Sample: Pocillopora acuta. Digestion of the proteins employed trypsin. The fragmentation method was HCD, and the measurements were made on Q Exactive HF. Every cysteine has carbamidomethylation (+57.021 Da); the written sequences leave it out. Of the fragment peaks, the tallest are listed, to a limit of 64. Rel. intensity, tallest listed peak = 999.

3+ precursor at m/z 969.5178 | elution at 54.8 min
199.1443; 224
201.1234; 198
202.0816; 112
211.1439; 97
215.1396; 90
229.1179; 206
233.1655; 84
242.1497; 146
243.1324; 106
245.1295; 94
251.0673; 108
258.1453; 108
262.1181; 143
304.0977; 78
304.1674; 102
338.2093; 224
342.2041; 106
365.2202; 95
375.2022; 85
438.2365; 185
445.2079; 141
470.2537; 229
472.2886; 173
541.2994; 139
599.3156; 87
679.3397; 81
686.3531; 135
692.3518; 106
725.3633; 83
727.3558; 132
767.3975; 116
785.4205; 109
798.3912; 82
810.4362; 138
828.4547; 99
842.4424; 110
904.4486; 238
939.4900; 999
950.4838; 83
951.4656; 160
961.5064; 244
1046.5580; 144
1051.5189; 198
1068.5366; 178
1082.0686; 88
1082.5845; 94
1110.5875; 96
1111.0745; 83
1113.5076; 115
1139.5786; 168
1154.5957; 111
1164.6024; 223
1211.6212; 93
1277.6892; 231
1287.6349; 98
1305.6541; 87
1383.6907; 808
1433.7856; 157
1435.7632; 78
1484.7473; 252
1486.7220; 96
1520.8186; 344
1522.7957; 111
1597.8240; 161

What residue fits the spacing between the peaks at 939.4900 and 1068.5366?
Gap 129.0466: glutamate (E), residue mass 129.0426.

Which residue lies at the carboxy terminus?
Arginine (R).

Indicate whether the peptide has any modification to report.
The answer is no.

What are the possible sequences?
- DLLQASSIPLATVITPFAEPGPSEPSLR - high

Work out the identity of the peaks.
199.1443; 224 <?>
201.1234; 198 <a2>
202.0816; 112 <?>
211.1439; 97 <int(IP)>
215.1396; 90 <int(IT)>
229.1179; 206 <b2>
233.1655; 84 <?>
242.1497; 146 <int(LQ)>
243.1324; 106 <?>
245.1295; 94 <int(PF)>
251.0673; 108 <?>
258.1453; 108 <?>
262.1181; 143 <?>
304.0977; 78 <?>
304.1674; 102 <?>
338.2093; 224 <?>
342.2041; 106 <b3>
365.2202; 95 <?>
375.2022; 85 <?>
438.2365; 185 <?>
445.2079; 141 <int(PFAE)>
470.2537; 229 <?>
472.2886; 173 <y4>
541.2994; 139 <b5>
599.3156; 87 <?>
679.3397; 81 <?>
686.3531; 135 <?>
692.3518; 106 <y13++>
725.3633; 83 <?>
727.3558; 132 <?>
767.3975; 116 <y7-H2O>
785.4205; 109 <y7>
798.3912; 82 <?>
810.4362; 138 <b8-H2O>
828.4547; 99 <b8>
842.4424; 110 <y8>
904.4486; 238 <?>
939.4900; 999 <y9>
950.4838; 83 <?>
951.4656; 160 <?>
961.5064; 244 <?>
1046.5580; 144 <?>
1051.5189; 198 <y10-NH3>
1068.5366; 178 <y10>
1082.0686; 88 <?>
1082.5845; 94 <?>
1110.5875; 96 <?>
1111.0745; 83 <?>
1113.5076; 115 <?>
1139.5786; 168 <y11>
1154.5957; 111 <?>
1164.6024; 223 <?>
1211.6212; 93 <?>
1277.6892; 231 <?>
1287.6349; 98 <?>
1305.6541; 87 <?>
1383.6907; 808 <y13>
1433.7856; 157 <?>
1435.7632; 78 <?>
1484.7473; 252 <y14>
1486.7220; 96 <?>
1520.8186; 344 <?>
1522.7957; 111 <?>
1597.8240; 161 <y15>

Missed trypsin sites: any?
Missed sites: 0.

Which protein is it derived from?
VWFA domain-containing protein (pdam_00022873, A0A3M6UNX9, Pocillopora damicornis), residues 523 to 550.

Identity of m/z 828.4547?
m/z 828.4547 = b8; the first 8 residues (DLLQASSI), charge 1+.

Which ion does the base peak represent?
Peak at m/z 939.4900, assigned y9: the last 9 residues (PGPSEPSLR), charge 1+.